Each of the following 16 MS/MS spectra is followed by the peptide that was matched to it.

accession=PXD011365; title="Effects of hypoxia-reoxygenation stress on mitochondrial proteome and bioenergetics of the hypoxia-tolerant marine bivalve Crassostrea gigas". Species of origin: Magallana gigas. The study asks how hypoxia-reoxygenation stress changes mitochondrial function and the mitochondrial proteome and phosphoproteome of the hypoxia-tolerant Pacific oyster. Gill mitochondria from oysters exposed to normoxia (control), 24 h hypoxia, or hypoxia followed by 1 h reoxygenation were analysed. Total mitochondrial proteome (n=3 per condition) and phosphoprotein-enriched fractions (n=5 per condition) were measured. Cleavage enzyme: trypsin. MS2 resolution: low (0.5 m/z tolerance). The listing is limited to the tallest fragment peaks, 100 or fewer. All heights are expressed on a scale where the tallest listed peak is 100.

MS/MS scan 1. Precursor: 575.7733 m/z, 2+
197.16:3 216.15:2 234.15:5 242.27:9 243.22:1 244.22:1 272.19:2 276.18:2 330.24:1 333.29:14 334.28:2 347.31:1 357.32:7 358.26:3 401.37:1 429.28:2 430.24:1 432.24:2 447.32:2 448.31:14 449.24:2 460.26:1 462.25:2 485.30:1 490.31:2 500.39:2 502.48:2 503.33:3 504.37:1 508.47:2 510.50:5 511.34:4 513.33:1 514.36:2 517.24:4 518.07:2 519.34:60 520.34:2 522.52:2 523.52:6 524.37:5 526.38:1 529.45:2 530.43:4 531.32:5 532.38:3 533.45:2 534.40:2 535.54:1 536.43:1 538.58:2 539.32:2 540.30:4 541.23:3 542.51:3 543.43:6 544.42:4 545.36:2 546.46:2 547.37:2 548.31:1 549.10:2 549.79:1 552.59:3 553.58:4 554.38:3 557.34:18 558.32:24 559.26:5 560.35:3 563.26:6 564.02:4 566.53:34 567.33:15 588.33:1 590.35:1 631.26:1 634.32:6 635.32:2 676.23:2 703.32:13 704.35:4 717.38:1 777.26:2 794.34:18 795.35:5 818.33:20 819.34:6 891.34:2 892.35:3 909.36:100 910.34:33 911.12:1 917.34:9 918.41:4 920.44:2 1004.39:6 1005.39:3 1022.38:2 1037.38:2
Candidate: IKDC[+57.0215]ADDVSK - very strong
Stretches of unproven order: none
Interpreted peaks: y8 909.36, y9 2+ 519.34, prec-H2O 2+ 566.53, y8 M+1 910.34, b7 818.33, y7 794.34, y3 333.29, y4 448.31, b6 703.32, b8 917.34, b2 242.27, b3 357.32, y5 563.26, b7 M+1 819.34, y6 634.32, b9 1004.39, y2 234.15, y7 M+1 795.35, b6 M+1 704.35, b4 517.24, b8 M+1 918.41, b9 M+1 1005.39, y8-NH3 892.35, y4 M+1 449.24, y8-H2O 891.34, y6 M+1 635.32, b4 M+1 518.07

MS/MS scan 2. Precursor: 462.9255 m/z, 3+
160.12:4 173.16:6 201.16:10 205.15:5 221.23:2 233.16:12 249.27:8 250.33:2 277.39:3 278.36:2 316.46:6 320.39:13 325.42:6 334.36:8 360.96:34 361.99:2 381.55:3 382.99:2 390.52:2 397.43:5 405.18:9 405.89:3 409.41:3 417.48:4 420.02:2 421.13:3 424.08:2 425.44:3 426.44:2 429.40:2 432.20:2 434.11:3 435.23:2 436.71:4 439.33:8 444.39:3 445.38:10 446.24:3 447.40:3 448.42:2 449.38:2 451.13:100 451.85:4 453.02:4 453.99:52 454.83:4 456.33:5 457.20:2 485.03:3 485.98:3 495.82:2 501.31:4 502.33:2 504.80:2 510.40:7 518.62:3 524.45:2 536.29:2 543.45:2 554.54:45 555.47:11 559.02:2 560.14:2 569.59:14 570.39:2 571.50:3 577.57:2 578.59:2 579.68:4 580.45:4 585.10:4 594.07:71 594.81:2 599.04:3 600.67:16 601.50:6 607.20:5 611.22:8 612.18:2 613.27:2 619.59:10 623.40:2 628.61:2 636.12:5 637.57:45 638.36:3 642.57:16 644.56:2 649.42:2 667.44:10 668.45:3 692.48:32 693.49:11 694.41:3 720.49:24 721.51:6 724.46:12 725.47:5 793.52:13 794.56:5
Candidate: LSTDHIPILYSK - very strong
Stretches of unproven order: T3-H5, P7-I8, L9-K12
Interpreted peaks: y10 2+ 594.07, y11 2+ 637.57, b5 554.54, y6 2+ 360.96, y6 720.49, b5 M+1 555.47, b6 667.44, b2 201.16, b6 2+ 334.36, b8 2+ 439.33, y4 510.40, a2 173.16, y6 M+1 721.51, b6 M+1 668.45

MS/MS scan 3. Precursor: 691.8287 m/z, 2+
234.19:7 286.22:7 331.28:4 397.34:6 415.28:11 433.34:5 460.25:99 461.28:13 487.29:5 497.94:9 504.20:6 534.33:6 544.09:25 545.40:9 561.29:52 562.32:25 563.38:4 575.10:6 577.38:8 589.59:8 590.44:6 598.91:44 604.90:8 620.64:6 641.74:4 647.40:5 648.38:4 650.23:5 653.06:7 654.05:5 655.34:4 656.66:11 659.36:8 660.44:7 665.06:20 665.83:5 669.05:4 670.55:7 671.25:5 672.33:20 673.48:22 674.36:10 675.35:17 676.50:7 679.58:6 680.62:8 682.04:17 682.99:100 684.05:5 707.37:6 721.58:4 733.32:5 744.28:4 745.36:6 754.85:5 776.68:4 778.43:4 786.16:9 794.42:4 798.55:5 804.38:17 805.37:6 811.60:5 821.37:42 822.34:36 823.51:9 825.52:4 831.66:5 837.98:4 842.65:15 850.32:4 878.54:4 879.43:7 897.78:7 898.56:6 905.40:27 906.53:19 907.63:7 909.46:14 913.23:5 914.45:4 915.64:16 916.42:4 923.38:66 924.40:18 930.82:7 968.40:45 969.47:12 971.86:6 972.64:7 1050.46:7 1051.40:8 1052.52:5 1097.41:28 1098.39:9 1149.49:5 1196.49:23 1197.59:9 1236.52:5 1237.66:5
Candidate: SVVEFMETPESK - very strong
Stretches of unproven order: S1-V2, M6-E7, P9-E10
Interpreted peaks: prec-H2O 2+ 682.99, y4 460.25, b8 923.38, y5 561.29, y8 968.40, y10 2+ 598.91, y7 821.37, y9 1097.41, b8-H2O 905.40, y10 1196.49, y6-H2O 672.33, b8-H2O M+1 906.53, b8 M+1 924.40, b7-H2O 804.38, b6-H2O 675.35, y4 M+1 461.28, y8 M+1 969.47, b4 415.28, y9 M+1 1098.39, y10 M+1 1197.59, b6-H2O M+1 676.50, b3 286.22, y2 234.19, a5 534.33, b7-H2O M+1 805.37, b11 1236.52, b10 1149.49

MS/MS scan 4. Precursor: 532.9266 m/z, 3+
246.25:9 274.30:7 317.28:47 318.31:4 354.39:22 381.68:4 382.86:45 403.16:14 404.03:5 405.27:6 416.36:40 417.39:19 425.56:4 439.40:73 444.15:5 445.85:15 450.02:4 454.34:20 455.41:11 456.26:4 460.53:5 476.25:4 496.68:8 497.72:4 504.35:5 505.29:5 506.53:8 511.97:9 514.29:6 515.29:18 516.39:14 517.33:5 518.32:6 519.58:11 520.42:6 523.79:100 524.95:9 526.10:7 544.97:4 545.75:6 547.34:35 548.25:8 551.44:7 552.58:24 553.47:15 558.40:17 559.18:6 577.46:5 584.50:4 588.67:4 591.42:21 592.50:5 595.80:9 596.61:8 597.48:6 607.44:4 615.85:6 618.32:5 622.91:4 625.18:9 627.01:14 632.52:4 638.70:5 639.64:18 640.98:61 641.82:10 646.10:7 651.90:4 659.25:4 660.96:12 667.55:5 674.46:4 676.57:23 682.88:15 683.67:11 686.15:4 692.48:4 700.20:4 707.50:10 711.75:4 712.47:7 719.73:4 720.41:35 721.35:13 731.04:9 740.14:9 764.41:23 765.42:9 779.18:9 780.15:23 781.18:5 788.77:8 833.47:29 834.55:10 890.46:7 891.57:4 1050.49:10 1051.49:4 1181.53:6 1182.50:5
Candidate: YIQEWLGC[+57.0215]MVAAR - very strong
Stretches of unproven order: Y1-I2, E4-W5, A12-R13
Interpreted peaks: y8 2+ 439.40, b10 2+ 640.98, y3 317.28, y7 2+ 382.86, y4 416.36, b5 720.41, y5 547.34, b6 833.47, y7 764.41, b11 2+ 676.57, y6 2+ 354.39, b9 2+ 591.42, b7 2+ 445.85, b5 M+1 721.35, y11 2+ 660.96, y6 707.50, b6 M+1 834.55, b8 1050.49, y2 246.25, y7 M+1 765.42, y5 M+1 548.25, b7 890.46, b9 1181.53, b3 405.27, b9 M+1 1182.50, b8 M+1 1051.49, b7 M+1 891.57

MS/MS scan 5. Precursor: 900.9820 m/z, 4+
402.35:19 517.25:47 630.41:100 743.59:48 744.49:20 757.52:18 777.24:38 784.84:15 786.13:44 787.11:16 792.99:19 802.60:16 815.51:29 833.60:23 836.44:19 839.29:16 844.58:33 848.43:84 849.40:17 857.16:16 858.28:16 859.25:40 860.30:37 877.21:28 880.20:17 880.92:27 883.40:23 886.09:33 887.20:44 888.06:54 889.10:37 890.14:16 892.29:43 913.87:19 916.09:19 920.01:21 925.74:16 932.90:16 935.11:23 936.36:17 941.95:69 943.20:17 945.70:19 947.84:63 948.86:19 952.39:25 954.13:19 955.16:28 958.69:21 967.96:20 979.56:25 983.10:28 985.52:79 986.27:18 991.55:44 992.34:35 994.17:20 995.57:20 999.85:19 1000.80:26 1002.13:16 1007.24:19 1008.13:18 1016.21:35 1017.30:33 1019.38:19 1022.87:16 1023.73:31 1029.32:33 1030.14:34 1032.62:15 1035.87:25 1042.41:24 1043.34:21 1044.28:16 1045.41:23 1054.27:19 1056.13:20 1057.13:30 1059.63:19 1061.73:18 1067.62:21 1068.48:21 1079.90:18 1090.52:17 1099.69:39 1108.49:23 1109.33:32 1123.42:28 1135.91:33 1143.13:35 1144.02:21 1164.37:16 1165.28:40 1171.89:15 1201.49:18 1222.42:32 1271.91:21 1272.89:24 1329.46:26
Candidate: SKNTEVTVASQLQSELDSLGKLNVNTTLIDVQR - very strong
Stretches of unproven order: S1-V8, A9-D17, S18-L19, G20-L22, V31-Q32
Interpreted peaks: y5 630.41, b24 3+ 848.43, y6 743.59, y4 517.25, y14 2+ 786.13, b8 859.25, b22 2+ 1165.28, b22 3+ 777.24, b32 3+ 1143.13, b19 2+ 1016.21, y16 2+ 886.09, y7 844.58, b23 2+ 1222.42, b21 2+ or y20 2+ 1108.49, b24 2+ 1271.91, y6 M+1 744.49, y8 945.70, y3 402.35, b17 2+ 916.09, y9 1059.63

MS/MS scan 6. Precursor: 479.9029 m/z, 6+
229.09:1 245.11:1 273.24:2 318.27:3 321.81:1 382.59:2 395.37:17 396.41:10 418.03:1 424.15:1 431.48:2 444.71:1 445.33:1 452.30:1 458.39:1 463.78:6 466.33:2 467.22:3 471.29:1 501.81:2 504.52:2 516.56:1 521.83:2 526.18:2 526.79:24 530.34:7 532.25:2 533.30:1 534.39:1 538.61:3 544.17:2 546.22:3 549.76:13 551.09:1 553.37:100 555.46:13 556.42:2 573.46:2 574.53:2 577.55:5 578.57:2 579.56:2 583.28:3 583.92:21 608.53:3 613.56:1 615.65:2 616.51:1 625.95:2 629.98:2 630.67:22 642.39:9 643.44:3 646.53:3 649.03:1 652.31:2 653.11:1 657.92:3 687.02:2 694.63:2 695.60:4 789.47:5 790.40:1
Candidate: IDESVLHHVDVQNPHSFEMKDLER - very strong
Stretches of unproven order: I1-H8, V9-Q12, N13-K20, D21-R24
Interpreted peaks: y5-H2O 642.39, y4 532.25, b8 2+ 466.33, b12 2+ 687.02, y4 M+1 533.30

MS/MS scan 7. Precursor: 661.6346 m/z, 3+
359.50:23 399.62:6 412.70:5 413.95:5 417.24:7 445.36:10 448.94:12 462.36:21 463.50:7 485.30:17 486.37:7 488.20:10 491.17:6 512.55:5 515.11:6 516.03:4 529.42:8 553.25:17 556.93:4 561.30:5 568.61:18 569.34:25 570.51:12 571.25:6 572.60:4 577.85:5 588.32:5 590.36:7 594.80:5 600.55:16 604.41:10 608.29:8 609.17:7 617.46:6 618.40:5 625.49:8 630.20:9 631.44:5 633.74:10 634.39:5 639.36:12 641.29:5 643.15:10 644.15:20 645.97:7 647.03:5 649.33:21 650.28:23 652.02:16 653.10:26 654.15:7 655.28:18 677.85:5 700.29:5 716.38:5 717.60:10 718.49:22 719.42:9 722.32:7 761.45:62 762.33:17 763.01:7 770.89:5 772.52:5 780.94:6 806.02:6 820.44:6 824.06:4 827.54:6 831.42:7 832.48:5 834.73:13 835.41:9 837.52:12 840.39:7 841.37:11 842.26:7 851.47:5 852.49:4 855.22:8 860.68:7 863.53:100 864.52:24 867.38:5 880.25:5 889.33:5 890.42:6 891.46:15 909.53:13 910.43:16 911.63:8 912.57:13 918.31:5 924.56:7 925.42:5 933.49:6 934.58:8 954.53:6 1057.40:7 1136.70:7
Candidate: C[+57.0215]PGFSESISEGDVRWEK - very strong
Stretches of unproven order: C1-P2, G3-I8, S9-D12, V13-K17
Interpreted peaks: y15 2+ 863.53, y13 2+ or b14 2+ 761.45, a6 650.28, y5 2+ 359.50, y3 or b4 462.36, y9 2+ 553.25, b12 2+ 633.74, y5 or y12 2+ 717.60

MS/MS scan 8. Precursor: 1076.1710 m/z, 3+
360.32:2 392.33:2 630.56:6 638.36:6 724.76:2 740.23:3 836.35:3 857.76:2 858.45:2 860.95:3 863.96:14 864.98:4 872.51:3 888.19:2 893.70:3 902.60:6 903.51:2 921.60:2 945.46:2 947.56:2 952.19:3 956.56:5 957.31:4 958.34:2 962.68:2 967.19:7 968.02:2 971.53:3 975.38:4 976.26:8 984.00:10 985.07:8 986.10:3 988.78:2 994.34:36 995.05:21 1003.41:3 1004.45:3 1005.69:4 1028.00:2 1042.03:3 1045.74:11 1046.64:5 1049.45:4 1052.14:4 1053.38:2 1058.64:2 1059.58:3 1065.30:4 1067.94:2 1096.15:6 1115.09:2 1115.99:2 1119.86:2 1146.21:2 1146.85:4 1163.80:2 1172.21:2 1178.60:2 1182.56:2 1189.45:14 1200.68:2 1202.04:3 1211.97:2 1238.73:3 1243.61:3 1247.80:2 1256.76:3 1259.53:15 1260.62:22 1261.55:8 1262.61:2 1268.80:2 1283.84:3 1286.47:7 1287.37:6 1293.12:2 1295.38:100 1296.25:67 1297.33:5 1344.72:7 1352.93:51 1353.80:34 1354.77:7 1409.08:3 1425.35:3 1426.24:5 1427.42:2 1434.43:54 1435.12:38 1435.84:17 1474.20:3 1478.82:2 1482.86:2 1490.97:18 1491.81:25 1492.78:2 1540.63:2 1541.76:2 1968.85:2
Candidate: FVIYDPDSTVTSDDSHPLYATSGNPTANNK - strong
Stretches of unproven order: F1-V2, P6-D7, S8-V10, S12-D14, S15-A20, T21-K30
Interpreted peaks: y25 2+ 1295.38, y27 2+ 1434.43, y26 2+ 1352.93, y28 3+ 994.34, y19 2+ 995.05, y28 2+ 1490.97, y23 2+ 1189.45, y25 3+ 863.96, y20 2+ 1045.74, b5 638.36, y10 1003.41, b11 1238.73, y16 2+ 836.35, b3 360.32

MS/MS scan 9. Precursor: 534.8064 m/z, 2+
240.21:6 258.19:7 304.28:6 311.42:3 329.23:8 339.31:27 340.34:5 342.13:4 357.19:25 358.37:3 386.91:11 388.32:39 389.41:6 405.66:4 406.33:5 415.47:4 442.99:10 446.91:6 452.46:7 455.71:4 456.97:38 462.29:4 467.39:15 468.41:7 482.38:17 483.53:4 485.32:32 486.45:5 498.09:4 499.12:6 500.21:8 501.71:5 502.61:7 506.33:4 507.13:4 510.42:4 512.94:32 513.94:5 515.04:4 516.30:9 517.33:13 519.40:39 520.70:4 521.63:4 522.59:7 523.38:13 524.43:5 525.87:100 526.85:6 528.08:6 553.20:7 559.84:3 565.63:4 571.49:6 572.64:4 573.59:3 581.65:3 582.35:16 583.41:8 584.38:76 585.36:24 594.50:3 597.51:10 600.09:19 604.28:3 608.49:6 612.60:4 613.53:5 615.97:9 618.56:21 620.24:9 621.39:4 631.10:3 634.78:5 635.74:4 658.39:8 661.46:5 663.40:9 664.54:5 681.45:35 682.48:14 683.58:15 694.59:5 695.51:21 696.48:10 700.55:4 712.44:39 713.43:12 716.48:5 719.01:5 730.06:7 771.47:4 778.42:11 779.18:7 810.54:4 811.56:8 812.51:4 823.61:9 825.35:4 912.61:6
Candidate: GVTVQPVPSGK - very strong
Stretches of unproven order: G1-V2, S9-K11
Interpreted peaks: prec-H2O 2+ 525.87, y6 584.38, y7 712.44, y4 388.32, y9 2+ 456.97, b7 681.45, b5 485.32, b4-H2O 339.31, b4 357.19, y6 M+1 585.36, b6 582.35, b5-H2O 467.39, b7 M+1 682.48, y7 M+1 713.43, b8 778.42, b7-H2O 663.40, a4 329.23, y8 811.56, b6 M+1 583.41, b3 258.19, b3-H2O 240.21, y4 M+1 389.41, y9 912.61, b5 M+1 486.45, b7-H2O M+1 664.54, y8 M+1 812.51, b4 M+1 358.37

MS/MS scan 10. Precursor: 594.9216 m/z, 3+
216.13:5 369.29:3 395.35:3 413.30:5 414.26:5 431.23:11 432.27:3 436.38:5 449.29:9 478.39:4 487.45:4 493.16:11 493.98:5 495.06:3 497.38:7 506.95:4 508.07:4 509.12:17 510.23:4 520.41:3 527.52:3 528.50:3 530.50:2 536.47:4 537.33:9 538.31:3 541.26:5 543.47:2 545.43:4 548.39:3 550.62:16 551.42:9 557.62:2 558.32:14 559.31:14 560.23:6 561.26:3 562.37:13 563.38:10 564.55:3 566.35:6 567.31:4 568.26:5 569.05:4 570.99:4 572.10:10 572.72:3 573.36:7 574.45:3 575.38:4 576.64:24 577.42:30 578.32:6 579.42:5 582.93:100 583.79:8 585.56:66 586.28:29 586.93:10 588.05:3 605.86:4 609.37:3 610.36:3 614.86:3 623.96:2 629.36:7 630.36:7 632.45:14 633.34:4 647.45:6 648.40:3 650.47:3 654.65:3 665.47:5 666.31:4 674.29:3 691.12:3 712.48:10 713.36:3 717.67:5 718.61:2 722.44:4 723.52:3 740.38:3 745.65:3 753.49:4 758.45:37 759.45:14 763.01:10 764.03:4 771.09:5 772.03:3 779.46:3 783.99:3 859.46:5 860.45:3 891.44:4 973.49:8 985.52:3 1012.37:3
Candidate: ESYNHLNDGSETSSSR - strong
Stretches of unproven order: E1-H5, L6-D8, G9-S10, T12-R16
Interpreted peaks: y11 2+ 576.64, b10-H2O 2+ or b10-NH3 2+ 550.62, b10 2+ 559.31, y5 537.33, b8 973.49, y5 M+1 538.31

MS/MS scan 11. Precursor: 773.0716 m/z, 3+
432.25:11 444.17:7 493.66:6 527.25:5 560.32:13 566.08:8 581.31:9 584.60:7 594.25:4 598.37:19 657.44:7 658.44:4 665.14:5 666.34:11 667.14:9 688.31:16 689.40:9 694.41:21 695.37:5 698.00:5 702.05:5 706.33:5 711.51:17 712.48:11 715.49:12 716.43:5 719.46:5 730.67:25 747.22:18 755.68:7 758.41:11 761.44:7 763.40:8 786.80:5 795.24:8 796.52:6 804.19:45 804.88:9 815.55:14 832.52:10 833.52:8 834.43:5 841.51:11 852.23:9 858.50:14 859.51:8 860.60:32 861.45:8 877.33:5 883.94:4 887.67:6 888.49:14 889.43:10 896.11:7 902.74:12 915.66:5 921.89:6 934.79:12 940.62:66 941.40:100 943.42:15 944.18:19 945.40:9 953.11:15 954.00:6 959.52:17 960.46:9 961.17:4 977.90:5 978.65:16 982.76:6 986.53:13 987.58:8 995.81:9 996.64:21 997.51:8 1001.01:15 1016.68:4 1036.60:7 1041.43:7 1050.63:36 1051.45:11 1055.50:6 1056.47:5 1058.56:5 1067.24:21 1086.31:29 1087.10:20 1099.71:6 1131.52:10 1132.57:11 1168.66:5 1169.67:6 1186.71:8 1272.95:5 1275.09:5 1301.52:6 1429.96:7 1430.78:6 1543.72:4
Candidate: ALDLNALFQSIDQISQQDVAK - very strong
Stretches of unproven order: A1-L2, D3-L4, S10-I11, I14-S15, D18-V19
Interpreted peaks: y14 2+ 804.19, b19 2+ 1050.63, y15 2+ 860.60, b20 2+ 1086.31, y13 2+ 730.67, b7-NH3 694.41, y19 2+ 1067.24, b6 598.37, b7 711.51, y6 688.31, b17 2+ 943.42, y17 2+ 953.11, y8 888.49, b15 2+ 815.55, b8 858.50, y5 560.32, b9 986.53, b13 2+ 715.49, y7-NH3 758.41, b8-NH3 841.51, y4 432.25, y12 2+ 666.34, y10 1131.52, y8 M+1 889.43, y6 M+1 689.40, b6-NH3 581.31, b9 M+1 987.58, b11 1186.71, b8 M+1 859.51, y16 2+ 896.11, b11-NH3 1169.67, b5 527.25, b7-NH3 M+1 695.37, b11-H2O 1168.66, y9 1016.68

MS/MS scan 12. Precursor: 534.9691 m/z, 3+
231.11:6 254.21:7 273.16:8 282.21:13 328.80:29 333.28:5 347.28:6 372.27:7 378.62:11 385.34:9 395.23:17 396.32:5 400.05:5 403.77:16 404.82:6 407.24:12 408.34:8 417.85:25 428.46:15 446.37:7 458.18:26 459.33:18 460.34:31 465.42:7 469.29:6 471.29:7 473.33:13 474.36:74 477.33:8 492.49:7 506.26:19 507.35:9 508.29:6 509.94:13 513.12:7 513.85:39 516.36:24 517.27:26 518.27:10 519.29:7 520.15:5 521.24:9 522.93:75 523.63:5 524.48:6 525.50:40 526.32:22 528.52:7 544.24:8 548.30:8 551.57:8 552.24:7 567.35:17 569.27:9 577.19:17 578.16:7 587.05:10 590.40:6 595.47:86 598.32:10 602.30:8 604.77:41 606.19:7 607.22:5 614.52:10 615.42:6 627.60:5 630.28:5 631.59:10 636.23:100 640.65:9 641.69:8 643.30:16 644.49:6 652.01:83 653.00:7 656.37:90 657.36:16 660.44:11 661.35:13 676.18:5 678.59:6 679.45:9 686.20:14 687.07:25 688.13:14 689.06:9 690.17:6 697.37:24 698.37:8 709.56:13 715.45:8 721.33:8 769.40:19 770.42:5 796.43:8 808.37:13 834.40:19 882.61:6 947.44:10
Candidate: FGKEC[+57.0215]VIIPIAIDK - very strong
Stretches of unproven order: F1-K3, E4-V6, A11-K14
Interpreted peaks: y11 2+ 636.23, y6 656.37, b9 2+ 522.93, b8 2+ 474.36, b9-H2O 2+ 513.85, b7 2+ 417.85, b7 834.40, y7 769.40, y6 M+1 657.36, b8 947.44, y7 2+ 385.34, b6 721.33, y4 446.37, y8 882.61, y7 M+1 770.42, b3 333.28

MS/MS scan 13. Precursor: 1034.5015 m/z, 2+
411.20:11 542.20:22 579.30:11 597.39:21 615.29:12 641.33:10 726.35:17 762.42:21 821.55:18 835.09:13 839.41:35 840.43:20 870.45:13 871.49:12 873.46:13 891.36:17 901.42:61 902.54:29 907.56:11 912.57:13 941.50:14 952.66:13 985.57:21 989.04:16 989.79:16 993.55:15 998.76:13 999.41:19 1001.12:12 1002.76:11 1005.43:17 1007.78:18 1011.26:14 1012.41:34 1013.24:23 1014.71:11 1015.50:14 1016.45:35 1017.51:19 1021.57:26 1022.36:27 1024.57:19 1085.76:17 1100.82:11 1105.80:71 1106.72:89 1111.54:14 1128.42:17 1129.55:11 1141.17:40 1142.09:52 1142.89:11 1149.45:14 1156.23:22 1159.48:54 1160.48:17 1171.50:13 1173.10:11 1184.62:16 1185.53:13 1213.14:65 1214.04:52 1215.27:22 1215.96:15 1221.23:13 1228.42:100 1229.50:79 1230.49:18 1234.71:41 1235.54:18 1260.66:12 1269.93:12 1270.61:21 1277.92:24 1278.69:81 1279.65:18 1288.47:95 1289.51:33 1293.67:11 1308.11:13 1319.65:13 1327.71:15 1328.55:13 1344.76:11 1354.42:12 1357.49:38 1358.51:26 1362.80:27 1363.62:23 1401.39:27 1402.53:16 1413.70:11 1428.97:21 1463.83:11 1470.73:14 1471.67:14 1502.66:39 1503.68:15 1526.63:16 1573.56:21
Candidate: FFSIATLEEEPYVMYTK - very strong
Stretches of unproven order: F1-I4, T6-L7, P11-Y12, Y15-K17
Interpreted peaks: y10 1288.47, y7 901.42, y9 1159.48, y12 1502.66, y10 M+1 1289.51, y7 M+1 902.54, y4 542.20, y13 1573.56, b7-H2O 762.42, y9 M+1 1160.48, b8-H2O 891.36, b13 1526.63, y12 M+1 1503.68, b10-H2O 1149.45, y3 411.20, y5 641.33

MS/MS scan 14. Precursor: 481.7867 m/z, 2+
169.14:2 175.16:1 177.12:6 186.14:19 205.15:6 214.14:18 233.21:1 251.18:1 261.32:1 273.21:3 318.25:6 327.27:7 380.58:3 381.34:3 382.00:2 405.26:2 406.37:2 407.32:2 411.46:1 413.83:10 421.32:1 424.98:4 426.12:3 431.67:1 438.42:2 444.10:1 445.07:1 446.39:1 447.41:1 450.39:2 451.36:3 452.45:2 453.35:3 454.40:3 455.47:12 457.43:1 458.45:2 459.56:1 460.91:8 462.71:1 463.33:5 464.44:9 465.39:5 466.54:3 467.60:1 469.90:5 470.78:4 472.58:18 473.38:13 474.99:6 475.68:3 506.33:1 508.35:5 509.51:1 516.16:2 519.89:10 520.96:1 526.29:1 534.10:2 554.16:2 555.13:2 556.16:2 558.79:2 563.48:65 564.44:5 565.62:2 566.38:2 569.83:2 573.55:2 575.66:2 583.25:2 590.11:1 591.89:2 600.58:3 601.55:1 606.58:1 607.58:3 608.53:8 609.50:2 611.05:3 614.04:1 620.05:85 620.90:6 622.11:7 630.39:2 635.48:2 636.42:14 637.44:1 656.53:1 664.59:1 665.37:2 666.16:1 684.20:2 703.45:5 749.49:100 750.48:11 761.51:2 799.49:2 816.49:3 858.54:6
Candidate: NVLQTFLK - very strong
Stretches of unproven order: N1-V2, T5-F6
Interpreted peaks: y6 749.49, a2 186.14, prec-H2O 2+ 472.58, b2 214.14, y5 636.42, b4 455.47, y6 M+1 750.48, b3 327.27, b6 703.45, y4 508.35, b7 816.49, b7-NH3 799.49, y4 M+1 509.51, y5 M+1 637.44

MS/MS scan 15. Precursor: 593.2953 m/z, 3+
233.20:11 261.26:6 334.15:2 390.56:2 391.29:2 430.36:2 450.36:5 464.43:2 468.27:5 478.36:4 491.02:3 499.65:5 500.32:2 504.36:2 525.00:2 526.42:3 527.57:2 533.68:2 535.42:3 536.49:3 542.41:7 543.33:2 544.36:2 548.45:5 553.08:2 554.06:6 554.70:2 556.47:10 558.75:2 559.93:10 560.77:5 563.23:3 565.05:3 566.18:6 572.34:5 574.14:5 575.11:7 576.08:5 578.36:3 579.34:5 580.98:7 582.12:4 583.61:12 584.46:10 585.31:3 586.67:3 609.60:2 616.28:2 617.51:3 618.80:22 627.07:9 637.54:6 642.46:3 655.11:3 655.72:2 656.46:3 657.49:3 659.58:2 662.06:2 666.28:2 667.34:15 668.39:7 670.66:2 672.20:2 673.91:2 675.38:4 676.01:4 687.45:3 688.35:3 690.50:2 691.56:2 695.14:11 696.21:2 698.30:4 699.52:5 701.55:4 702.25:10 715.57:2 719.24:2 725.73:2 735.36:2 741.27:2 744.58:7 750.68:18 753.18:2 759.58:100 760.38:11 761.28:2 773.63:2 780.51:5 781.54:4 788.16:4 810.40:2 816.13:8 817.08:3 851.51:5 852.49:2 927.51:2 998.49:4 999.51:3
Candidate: FIEDGHEVALAQSYAK - very strong
Stretches of unproven order: F1-I2, D4-V8, A11-Q12, S13-K16
Interpreted peaks: y14 2+ 759.58, y14-H2O 2+ 750.68, y6 667.34, y13 2+ 695.14, a2 233.20, b10 2+ 556.47, y6 M+1 668.39, b2 261.26, y7 780.51, y4 468.27, y8 851.51, b9 998.49, b9 M+1 999.51, b8 927.51, y8 M+1 852.49

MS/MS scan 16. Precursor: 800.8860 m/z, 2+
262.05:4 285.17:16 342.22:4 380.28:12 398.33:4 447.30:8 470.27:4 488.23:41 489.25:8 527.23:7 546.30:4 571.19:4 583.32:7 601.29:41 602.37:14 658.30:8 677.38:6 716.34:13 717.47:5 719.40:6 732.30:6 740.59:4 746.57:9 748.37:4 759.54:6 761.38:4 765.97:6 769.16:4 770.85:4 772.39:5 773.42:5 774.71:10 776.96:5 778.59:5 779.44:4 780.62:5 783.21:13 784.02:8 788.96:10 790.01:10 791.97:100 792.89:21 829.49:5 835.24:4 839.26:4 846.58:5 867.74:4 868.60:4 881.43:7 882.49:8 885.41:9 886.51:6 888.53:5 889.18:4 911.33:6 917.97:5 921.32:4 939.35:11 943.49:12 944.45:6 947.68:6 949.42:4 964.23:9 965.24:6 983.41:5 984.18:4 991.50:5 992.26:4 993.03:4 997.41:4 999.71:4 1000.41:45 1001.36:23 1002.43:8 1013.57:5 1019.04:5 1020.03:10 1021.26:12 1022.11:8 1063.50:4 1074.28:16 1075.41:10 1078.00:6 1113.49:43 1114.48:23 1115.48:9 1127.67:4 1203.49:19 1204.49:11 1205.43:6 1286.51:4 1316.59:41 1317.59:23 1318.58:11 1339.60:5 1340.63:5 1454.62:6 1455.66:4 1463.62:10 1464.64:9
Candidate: HFLEMNIDLPEDK - very strong
Stretches of unproven order: P10-E11
Interpreted peaks: prec-H2O 2+ 791.97, b8 1000.41, b9 1113.49, y4 488.23, y5 601.29, y11 1316.59, y11 M+1 1317.59, b8 M+1 1001.36, b9 M+1 1114.48, y10 1203.49, b2 285.17, y6 716.34, b3-H2O 380.28, y8 943.49, y10 M+1 1204.49, y12 1463.62, b7 885.41, y12 M+1 1464.64, y4 M+1 489.25, b5 658.30, b4 527.23, y5-H2O 583.32, y8 M+1 944.45, b7 M+1 886.51, y12 2+ 732.30, b12 1454.62, b6 772.39, b8-NH3 983.41, y6 M+1 717.47, y7 829.49, b11 1339.60, b11 M+1 1340.63, y2 262.05, y4-H2O 470.27, b12 M+1 1455.66